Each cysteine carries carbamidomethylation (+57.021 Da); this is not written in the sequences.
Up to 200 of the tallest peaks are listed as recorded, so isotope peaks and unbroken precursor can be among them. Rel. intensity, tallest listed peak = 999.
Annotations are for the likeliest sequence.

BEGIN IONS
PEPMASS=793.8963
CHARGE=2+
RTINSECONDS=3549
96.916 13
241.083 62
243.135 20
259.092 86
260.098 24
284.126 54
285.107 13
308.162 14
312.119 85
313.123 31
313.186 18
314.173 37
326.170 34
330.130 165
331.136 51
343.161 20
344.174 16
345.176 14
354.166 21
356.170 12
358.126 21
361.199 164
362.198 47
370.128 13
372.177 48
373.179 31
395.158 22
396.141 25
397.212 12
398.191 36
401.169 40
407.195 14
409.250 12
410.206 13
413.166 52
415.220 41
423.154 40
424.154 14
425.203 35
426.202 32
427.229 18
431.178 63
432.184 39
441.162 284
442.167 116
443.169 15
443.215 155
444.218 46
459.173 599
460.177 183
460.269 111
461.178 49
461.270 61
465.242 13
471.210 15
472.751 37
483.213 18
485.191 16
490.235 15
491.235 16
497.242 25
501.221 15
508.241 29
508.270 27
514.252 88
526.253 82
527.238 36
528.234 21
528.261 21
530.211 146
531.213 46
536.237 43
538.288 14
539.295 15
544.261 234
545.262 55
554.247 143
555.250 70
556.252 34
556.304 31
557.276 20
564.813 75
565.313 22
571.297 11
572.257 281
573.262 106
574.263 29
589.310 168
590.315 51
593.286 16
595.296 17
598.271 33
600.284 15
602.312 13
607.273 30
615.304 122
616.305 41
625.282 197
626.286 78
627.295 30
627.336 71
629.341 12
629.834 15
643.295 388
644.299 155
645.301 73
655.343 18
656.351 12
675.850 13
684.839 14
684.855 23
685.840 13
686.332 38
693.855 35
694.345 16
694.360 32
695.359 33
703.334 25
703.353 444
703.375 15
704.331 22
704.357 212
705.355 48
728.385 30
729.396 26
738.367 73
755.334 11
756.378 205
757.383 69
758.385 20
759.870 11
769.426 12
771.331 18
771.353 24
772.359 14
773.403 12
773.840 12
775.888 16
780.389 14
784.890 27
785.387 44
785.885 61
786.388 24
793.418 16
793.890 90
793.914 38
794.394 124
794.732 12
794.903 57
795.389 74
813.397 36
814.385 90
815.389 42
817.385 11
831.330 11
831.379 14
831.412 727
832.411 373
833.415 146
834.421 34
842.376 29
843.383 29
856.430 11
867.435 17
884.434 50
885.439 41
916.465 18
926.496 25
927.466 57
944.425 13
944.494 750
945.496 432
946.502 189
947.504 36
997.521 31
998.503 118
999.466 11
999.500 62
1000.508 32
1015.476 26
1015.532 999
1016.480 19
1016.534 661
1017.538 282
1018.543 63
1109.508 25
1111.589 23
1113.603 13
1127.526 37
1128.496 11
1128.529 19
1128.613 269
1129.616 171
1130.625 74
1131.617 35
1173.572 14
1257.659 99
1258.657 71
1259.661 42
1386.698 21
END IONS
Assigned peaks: {"361.199": "y2", "460.269": "y3", "589.310": "y4", "703.353": "y5", "831.412": "y6", "944.494": "y7", "472.751": "y7^2", "1015.532": "y8", "508.270": "y8^2", "1128.613": "y9", "564.813": "y9^2", "1257.659": "y10", "1386.698": "y11", "693.855": "y11^2", "330.130": "b3", "459.173": "b4", "572.257": "b5", "643.295": "b6", "756.378": "b7", "884.434": "b8", "1127.526": "b10", "344.174": "y2-17", "571.297": "y4-18", "686.332": "y5-17", "813.397": "y6-18", "814.385": "y6-17", "927.466": "y7-17", "997.521": "y8-18", "998.503": "y8-17", "1111.589": "y9-17", "556.304": "y9-17^2", "684.855": "y11-18^2", "312.119": "b3-18", "441.162": "b4-18", "554.247": "b5-18", "625.282": "b6-18", "738.367": "b7-18", "1109.508": "b10-18", "431.178": "a4", "544.261": "a5", "615.304": "a6", "728.385": "a7", "784.890": "precursor-18^2", "785.387": "precursor-17^2", "793.890": "precursor^2", "241.083": "internal-EE-18", "243.135": "internal-EI", "259.092": "internal-EE", "313.186": "internal-ALQ", "314.173": "internal-EIA", "343.161": "internal-NEV", "354.166": "internal-EEI-18", "372.177": "internal-EEI", "427.229": "internal-ALQN", "443.215": "internal-AEEI", "260.098": "internal-EE 13C", "313.123": "b3-18 13C", "331.136": "b3 13C", "362.198": "y2 13C", "432.184": "a4 13C", "442.167": "b4-18 13C", "443.169": "b4-18 13C2", "444.218": "internal-AEEI 13C", "460.177": "b4 13C", "461.178": "b4 13C2", "461.270": "y3 13C", "545.262": "a5 13C", "555.250": "b5-18 13C", "556.252": "b5-18 13C2", "565.313": "y9^2 13C", "573.262": "b5 13C", "574.263": "b5 13C2", "590.315": "y4 13C", "616.305": "a6 13C", "626.286": "b6-18 13C", "644.299": "b6 13C", "645.301": "b6 13C2", "694.360": "y11^2 13C", "704.357": "y5 13C", "705.355": "y5 13C2", "757.383": "b7 13C", "758.385": "b7 13C2", "785.885": "precursor-17^2 13C", "786.388": "precursor-17^2 13C2", "794.394": "precursor^2 13C", "794.903": "precursor^2 13C2", "815.389": "y6-17 13C", "832.411": "y6 13C", "833.415": "y6 13C2", "834.421": "y6 13C3", "885.439": "b8 13C", "945.496": "y7 13C", "946.502": "y7 13C2", "947.504": "y7 13C3", "999.500": "y8-17 13C", "1000.508": "y8-17 13C2", "1016.534": "y8 13C", "1017.538": "y8 13C2", "1018.543": "y8 13C3", "1128.529": "b10 13C", "1129.616": "y9 13C", "1130.625": "y9 13C2", "1258.657": "y10 13C", "1259.661": "y10 13C2"}
Call: EAEEIALQNEVWR
Confidence in the match: 99%
Close rivals: -
Calculated mass: 1585.7736 Da; Mass error: +2.8 ppm; Backbone bonds with an ion: 10 of 12; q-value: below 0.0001; Measured neutral mass: 1585.778 Da

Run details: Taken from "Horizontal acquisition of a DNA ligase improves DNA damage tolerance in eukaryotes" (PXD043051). Sample from Adineta vaga. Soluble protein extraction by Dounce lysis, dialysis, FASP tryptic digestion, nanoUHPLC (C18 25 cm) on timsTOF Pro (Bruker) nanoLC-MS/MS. Conditions of this sample: material: whole animal soluble protein extract. Protease for the digest: trypsin. Instrument used: timsTOF Pro.